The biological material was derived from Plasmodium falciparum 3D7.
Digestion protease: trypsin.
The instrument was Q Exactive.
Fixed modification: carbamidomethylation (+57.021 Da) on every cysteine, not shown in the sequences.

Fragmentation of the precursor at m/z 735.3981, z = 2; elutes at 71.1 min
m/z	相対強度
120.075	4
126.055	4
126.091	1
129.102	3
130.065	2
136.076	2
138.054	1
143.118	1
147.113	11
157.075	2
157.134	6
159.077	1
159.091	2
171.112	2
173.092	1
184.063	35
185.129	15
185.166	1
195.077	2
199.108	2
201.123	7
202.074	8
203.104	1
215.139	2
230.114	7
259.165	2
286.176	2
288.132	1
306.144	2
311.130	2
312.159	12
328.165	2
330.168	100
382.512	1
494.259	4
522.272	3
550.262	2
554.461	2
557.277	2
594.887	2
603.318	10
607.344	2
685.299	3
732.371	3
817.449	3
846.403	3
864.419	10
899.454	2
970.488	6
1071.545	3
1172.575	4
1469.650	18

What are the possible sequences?
* IALTTAEYLAFEK (confidence 0.99)

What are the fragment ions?
129.10 = y1-H2O, 136.08 = Y immonium, 147.11 = y1, 157.13 = a2, 185.13 = b2, 494.26 = y4, 607.34 = y5, 899.45 = y7, 970.49 = y8, 1071.55 = y9, 1172.58 = y10